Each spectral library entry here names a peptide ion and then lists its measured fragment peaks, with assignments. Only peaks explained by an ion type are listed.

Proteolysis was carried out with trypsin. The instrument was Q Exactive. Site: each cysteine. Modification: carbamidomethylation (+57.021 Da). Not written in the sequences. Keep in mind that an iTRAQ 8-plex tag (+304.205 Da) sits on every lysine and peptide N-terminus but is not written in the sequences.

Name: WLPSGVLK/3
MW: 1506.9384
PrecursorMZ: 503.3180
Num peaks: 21
129.102 122 int(GV-CO)
157.096 184 int(GV)
159.091 28 immonium W
167.081 85 int(PS-H2O)
185.092 93 int(PS)
224.103 317 int(PSG-H2O)
242.113 157 int(PSG)
282.703 30 y2++
305.208 210 whole tag
341.181 103 int(PSGV)
451.313 999 y1
452.789 28 y6++
463.292 225 a1
491.287 899 b1
564.396 533 y2
576.376 123 a2
604.371 553 b2
720.485 122 y4
807.515 129 y5
845.479 220 b5
944.546 39 b6
Estimated confidence: 99%

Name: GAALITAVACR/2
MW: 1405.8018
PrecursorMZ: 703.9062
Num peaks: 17
112.087 141 immonium R-NH3
158.092 161 y1-NH3
175.119 999 y1
318.123 538 y2-NH3
362.231 979 b1
389.160 221 y3-NH3
405.270 152 a2
433.267 751 b2
504.305 991 b3
576.287 201 y5
617.389 825 b4
677.337 615 y6
790.416 502 y7
902.550 213 b7
903.505 443 y8
974.544 747 y9
1045.572 403 y10
Estimated confidence: 99%

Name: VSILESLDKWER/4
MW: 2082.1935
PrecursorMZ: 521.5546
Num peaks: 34
102.055 125 immonium E
158.093 27 y1-NH3
159.092 103 immonium W
173.128 462 int(SI-CO)
175.119 391 y1
199.072 22 int(ES-H2O)
201.124 135 int(SI)
215.139 177 int(LE-CO)
217.083 22 int(ES)
243.134 152 int(LE)
304.161 113 y2
312.155 36 int(LES-H2O)
330.166 37 int(LES)
376.282 119 a1
404.277 751 b1
461.772 412 y4++
463.313 78 a2
473.298 986 b2-H2O
490.241 189 y3
491.310 999 b2
519.284 167 y5++
575.828 123 y6++
576.405 132 a3
586.383 370 b3-H2O
604.395 445 b3
619.343 624 y7++
674.857 187 y8-H2O++
683.866 490 y8++
717.479 128 b4
731.401 29 y9-H2O++
740.407 225 y9++
740.908 263 y9++ iso1
840.458 23 y11++
1237.660 27 y7
Estimated confidence: 99%

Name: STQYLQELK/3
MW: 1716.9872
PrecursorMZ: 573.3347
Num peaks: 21
101.071 162 immonium Q
102.055 31 immonium E
136.076 999 immonium Y
242.150 35 int(LQ)
305.210 54 whole tag
392.244 152 b1
411.251 268 y4++
451.314 589 y1
475.279 105 b2-H2O
493.289 40 b2
564.399 242 y2
593.353 43 a3
603.335 91 b3-H2O
604.353 32 y7-H2O++
621.349 743 b3
693.439 165 y3
756.415 145 a4
784.412 464 b4
804.467 106 y4-NH3
821.495 92 y4
897.492 98 b5
Estimated confidence: 99%

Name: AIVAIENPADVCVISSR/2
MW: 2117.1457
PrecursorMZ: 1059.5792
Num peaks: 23
175.119 100 y1
305.210 122 whole tag
348.251 29 a1
349.184 39 y3
376.245 999 b1
461.334 155 a2
462.264 31 y4
489.329 514 b2
561.331 37 y5
588.399 381 b3
659.434 361 b4
721.363 34 y6
772.515 111 b5
820.432 417 y7
901.560 96 b6
1015.598 92 b7
1103.558 230 y10
1217.581 137 y11
1346.643 204 y12
1459.699 156 y13
1530.747 289 y14
1629.838 205 y15
1742.866 152 y16
Estimated confidence: 99%